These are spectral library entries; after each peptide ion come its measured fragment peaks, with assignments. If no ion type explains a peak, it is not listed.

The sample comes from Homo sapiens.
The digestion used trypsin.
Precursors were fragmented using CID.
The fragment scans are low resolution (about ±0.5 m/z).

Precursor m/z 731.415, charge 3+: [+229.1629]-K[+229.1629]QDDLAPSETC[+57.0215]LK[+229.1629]
(376.2 : 276) <y1>;
(377.3 : 65) <y1 iso1>;
(415.7 : 376) <b3²⁺>;
(473.2 : 1000) <b4²⁺>;
(489.3 : 217) <y2>;
(490.1 : 80) <y2 iso1>;
(530.1 : 561) <b5²⁺>;
(532.5 : 562) <y7²⁺>;
(565.2 : 882) <b6²⁺>;
(568.0 : 114) <y8²⁺>;
(613.7 : 94) <b7²⁺>;
(649.3 : 166) <y3>;
(657.3 : 139) <b8²⁺>;
(697.5 : 65) <b2-H2O>;
(725.3 : 160) <prec-H2O³⁺>;
(750.3 : 240) <y4>;
(751.3 : 59) <y4 iso1>;
(772.7 : 181) <b10²⁺>;
(830.4 : 46) <b3>;
(852.4 : 93) <b11²⁺>;
(879.4 : 46) <y5>;
(945.5 : 107) <b4>;
(966.5 : 108) <y6>;
(1058.5 : 57) <b5>;
(1059.6 : 45) <b5 iso1>;
(1129.6 : 328) <b6>;
(1130.4 : 201) <b6 iso1>;
(1247.7 : 155) <y9>;
(1248.5 : 143) <y9 iso1>;
(1362.8 : 73) <y10>
Confidence in the match: strong, 90%

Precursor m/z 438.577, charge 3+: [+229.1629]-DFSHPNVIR
(175.0 : 52) <y1>;
(288.2 : 33) <y2>;
(299.8 : 1000) <y5²⁺>;
(349.7 : 222) <b4-H2O²⁺>;
(358.8 : 293) <b4²⁺>;
(368.4 : 81) <y6²⁺>;
(387.2 : 107) <y3>;
(388.2 : 18) <y3 iso1>;
(432.6 : 242) <prec-H2O³⁺>;
(485.4 : 132) <y8²⁺>;
(501.2 : 171) <y4>;
(502.3 : 42) <y4 iso1>;
(561.2 : 84) <b3-H2O or b8-H2O²⁺>;
(579.2 : 399) <b3>;
(580.3 : 98) <b3 iso1>;
(598.3 : 703) <y5>;
(599.4 : 231) <y5 iso1>;
(716.3 : 478) <b4>;
(717.3 : 115) <b4 iso1>
Confidence in the match: very strong, 99%

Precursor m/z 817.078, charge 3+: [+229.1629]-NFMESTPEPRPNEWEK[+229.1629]
(376.3 : 32) <y1>;
(491.4 : 22) <b2>;
(643.1 : 1000) <y8²⁺>;
(691.3 : 30) <y3>;
(692.3 : 14) <y3 iso1>;
(710.1 : 33) <b10²⁺>;
(751.4 : 52) <b4>;
(752.4 : 15) <b4 iso1>;
(756.2 : 57) <y10²⁺>;
(850.3 : 87) <y12²⁺>;
(880.1 : 34) <b13²⁺>;
(939.4 : 40) <b6>;
(940.4 : 26) <b6 iso1>;
(1031.5 : 56) <y6>;
(1032.7 : 46) <y6 iso1>;
(1037.7 : 25) <b15²⁺>;
(1147.5 : 70) <b8-H2O>;
(1165.5 : 161) <b8>
Confidence in the match: very strong, 99%

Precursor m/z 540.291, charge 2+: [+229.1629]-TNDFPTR
(175.2 : 26) <y1>;
(356.3 : 28) <y3-NH3>;
(373.3 : 27) <y3>;
(520.3 : 983) <y4>;
(521.3 : 163) <y4 iso1>;
(531.6 : 181) <prec-H2O²⁺>;
(560.2 : 1000) <b3>;
(561.3 : 133) <b3 iso1>;
(707.2 : 93) <b4>;
(708.2 : 28) <b4 iso1>;
(905.4 : 49) <b6>
Confidence in the match: very strong, 98%